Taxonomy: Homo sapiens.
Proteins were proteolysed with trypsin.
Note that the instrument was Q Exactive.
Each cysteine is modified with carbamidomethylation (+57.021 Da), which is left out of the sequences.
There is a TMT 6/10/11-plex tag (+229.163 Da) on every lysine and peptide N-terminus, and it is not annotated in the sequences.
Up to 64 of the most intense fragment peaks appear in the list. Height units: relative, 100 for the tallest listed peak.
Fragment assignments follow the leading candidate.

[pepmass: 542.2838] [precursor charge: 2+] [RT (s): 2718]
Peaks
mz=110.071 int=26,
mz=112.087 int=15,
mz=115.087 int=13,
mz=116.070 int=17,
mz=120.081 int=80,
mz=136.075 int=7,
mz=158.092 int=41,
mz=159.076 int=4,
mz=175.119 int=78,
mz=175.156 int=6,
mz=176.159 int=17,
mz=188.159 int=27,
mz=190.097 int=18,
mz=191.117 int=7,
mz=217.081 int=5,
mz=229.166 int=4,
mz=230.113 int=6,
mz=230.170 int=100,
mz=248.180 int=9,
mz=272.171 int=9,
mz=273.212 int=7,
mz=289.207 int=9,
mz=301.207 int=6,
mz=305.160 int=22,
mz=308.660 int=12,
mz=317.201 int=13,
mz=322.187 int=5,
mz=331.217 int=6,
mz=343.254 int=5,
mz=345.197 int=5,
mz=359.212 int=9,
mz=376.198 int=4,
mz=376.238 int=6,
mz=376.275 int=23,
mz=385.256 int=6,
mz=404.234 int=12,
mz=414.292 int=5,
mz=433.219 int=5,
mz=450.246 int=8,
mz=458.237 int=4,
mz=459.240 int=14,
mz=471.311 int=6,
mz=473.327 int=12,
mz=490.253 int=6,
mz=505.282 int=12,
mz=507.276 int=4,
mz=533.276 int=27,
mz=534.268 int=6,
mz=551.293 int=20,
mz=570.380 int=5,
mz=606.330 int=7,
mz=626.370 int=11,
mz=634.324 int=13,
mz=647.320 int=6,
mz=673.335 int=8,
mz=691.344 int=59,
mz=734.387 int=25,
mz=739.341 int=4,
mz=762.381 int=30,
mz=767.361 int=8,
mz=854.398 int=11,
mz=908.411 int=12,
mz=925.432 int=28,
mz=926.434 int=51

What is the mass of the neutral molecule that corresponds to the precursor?
1082.553 Da, calculated as (m/z − 1.00728) × 2.

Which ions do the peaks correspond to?
175.119 y1
322.187 y2
450.246 y4
551.293 y5
767.361 y7
317.201 b1
404.234 b2
533.276 b3
634.324 b4
691.344 b5
762.381 b6
158.092 y1-NH3
305.160 y2-NH3
376.198 y3-NH3
433.219 y4-NH3
534.268 y5-NH3
673.335 b5-H2O
289.207 a1
376.238 a2
505.282 a3
606.330 a4
734.387 a6
159.076 int. TG
217.081 int. SE
230.113 int. TGA
112.087 Imm-R-NH3
120.081 Imm-F
230.170 cleaved tag

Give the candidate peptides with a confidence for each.
1. SSETGAFR [0.99]

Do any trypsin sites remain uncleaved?
No missed sites.

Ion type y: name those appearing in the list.
y1, y2, y4, y5 and y7.

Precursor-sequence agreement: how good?
By calculation the m/z is 542.2852, which means an error of -2.7 ppm.

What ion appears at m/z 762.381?
The ion at m/z 762.381 is b6, corresponding to the first 6 residues (SSETGA), charge 1+.